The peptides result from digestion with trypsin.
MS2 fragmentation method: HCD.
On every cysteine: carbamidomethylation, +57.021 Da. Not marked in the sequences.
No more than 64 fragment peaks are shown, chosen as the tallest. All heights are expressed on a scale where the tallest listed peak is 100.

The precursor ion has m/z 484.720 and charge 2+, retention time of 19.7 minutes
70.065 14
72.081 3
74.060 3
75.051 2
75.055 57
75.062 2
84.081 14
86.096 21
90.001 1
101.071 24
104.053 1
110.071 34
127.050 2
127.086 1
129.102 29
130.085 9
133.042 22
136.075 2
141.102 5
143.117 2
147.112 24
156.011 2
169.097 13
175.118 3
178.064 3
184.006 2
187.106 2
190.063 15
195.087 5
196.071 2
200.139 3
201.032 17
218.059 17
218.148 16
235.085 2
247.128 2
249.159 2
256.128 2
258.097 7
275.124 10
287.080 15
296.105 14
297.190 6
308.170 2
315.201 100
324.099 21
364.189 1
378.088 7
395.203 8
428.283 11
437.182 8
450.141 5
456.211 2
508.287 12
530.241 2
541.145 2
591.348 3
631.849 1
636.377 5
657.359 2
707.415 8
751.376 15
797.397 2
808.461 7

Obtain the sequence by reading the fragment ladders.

Precursor: m/z 484.720; charge: 2+; neutral mass: 967.425 Da.

y series, read from the C-terminus, beginning at water plus a proton (19.018):
y1 147.112: +128.094 = K
y2 218.148: +71.036 = A
y3 315.201: +97.053 = P
y4 428.283: +113.082 = L/I
y5 591.348: +163.065 = Y
y6 751.376: +160.028 = C(+57.02)
Subtracting the last y ion from MH+: 217.06 = a gap that may be C(+57.02) + G (this step gives no order)

b fragments, read from the N-terminus, starting with one proton (1.007):
b2 218.059: +217.052 = a gap that may be C(+57.02) + G (this step gives no order)
b3 378.088: +160.029 = C(+57.02)
b4 541.145: +163.057 = Y

Reading, N- to C-terminus: [gap 217.052]CYLPAK (unresolved stretches are given as masses). Mass does not tell L from I, so L stands for either.

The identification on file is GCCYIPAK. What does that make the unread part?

- GC(cam): calculated 217.052, observed 217.052
The peptide's calculated mass is 967.426 Da.

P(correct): 0.99
Annotated peaks: 147.11: y1, 218.15: y2, 315.20: y3, 428.28: y4, 591.35: y5, 751.38: y6, 456.21: y7^2+, 218.06: b2, 378.09: b3, 541.15: b4, 129.10: y1-H2O, 130.09: y1-NH3, 200.14: y2-H2O, 297.19: y3-H2O, 190.06: a2, 437.18: CYI internal, 70.07: immonium P, 84.08: immonium K-NH3, 86.10: immonium L/I, 133.04: immonium C(cam), 136.08: immonium Y